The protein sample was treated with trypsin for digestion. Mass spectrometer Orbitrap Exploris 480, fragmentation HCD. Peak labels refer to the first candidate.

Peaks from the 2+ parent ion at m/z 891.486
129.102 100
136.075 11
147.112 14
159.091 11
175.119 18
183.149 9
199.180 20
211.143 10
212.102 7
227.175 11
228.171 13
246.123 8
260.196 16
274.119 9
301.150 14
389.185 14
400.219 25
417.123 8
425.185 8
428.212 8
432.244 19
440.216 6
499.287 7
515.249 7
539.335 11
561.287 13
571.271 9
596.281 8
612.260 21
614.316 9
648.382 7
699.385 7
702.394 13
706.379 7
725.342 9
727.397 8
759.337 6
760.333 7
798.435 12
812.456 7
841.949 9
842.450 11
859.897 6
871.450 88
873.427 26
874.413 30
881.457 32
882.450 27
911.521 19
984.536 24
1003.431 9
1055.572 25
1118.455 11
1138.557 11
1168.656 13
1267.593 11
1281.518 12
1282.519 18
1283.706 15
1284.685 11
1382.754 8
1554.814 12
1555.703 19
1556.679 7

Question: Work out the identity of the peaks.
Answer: y1 = 147.112, y2 = 260.196, y4 = 432.244, y5 = 561.287, y8 = 871.450, y9 = 984.536, y10 = 1055.572, y11 = 1168.656, y13 = 1382.754, y16 2+ = 841.949, b2 = 228.171, b4 = 400.219, b5 = 499.287, b6 = 614.316, b7 = 727.397, b8 = 798.435, b9 = 911.521, y1-H2O = 129.102, b2-NH3 = 211.143, int(KGD) = 301.150, int(PNVE) = 440.216, int(PNVEGD) = 612.260, y16 2+ isotope = 842.450

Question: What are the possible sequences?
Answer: VKGDVDLALPNVEGDLK
Confidence in the match: secure, 99%
Runners-up: none close

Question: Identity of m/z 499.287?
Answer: What appears at m/z 499.287 is b5, namely the first 5 residues (VKGDV), charge 1+.